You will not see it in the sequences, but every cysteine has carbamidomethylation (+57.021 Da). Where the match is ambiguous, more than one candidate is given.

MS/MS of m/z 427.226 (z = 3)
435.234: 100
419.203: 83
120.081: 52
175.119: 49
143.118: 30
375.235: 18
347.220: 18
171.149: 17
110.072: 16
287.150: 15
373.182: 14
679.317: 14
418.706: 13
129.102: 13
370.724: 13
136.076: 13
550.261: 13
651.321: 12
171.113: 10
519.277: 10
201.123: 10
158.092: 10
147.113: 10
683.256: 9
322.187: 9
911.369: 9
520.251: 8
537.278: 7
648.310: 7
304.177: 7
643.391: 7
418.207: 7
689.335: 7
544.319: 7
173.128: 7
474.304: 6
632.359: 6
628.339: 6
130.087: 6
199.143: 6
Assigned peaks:
147.113	y1
519.277	y5
632.359	y6
373.182	b3
520.251	b4
648.310	b5
129.102	y1-H2O
130.087	y1-NH3
120.081	imm F
Interpretation: RSEFQLGESVK 99%
Mods: none
Monoisotopic mass: 1278.6568 Da
Share of listed intensity explained: 19%
Bonds covered: 5 of 10
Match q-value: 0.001
Protein match: Guanine nucleotide-binding protein subunit alpha-12 (Gna12, P27600)
Taxon: Mus musculus
Residues the ladder does not order: R1-E3, G7-V10

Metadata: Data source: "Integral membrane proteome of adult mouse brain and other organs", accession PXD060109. The sample was taken from Mus musculus. Conditions of this sample: genotype: wild type; material: spleen; extract: integral membrane fraction (carbonate-extracted); time: adult. The peptides come from proteins digested with trypsin.